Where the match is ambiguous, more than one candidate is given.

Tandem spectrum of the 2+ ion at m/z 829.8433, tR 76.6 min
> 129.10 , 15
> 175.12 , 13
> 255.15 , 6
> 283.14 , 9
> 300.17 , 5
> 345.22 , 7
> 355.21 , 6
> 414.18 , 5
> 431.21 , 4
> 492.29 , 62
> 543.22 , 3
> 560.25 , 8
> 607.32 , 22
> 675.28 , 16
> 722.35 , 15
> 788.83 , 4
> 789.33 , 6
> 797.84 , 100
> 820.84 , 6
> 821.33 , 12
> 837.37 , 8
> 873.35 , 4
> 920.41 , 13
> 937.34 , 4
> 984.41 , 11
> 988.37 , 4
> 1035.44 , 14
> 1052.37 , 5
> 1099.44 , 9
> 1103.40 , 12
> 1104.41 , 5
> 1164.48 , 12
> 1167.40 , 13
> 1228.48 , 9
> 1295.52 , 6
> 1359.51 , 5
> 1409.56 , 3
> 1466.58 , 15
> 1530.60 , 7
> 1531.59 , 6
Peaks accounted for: 175.12 [y1]; 283.14 [b3-17]; 300.17 [b3]; 345.22 [y3]; 414.18 [b4-17]; 431.21 [b4]; 492.29 [y4]; 543.22 [b5-17]; 560.25 [b5]; 607.32 [y5]; 675.28 [b6]; 722.35 [y6]; 797.84 [precursor-64^2]; 820.84 [precursor-18^2]; 821.33 [precursor-17^2]; 837.37 [y7]; 920.41 [y8-64]; 937.34 [b8]; 984.41 [y8]; 988.37 [b9-64]; 1035.44 [y9-64]; 1052.37 [b9]; 1099.44 [y9]; 1103.40 [b10-64]; 1164.48 [y10-64]; 1167.40 [b10]; 1228.48 [y10]; 1295.52 [y11-64]; 1359.51 [y11]; 1409.56 [y12-64]; 1466.58 [y13-64]
Best hit: KGNMEDM[Oxidation]DDDFGLR (prob. 0.99)
Chemical formula: C66H103N19O27S2
Calculated mass: 1657.6712 Da
Mass error: +0.5 ppm
Backbone bonds with an ion: 10 of 13
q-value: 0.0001
Observed mass: 1657.672 Da

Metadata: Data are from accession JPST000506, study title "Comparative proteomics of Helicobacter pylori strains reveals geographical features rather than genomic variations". Recorded for this sample: organism: Helicobacter pylori. enzyme=trypsin.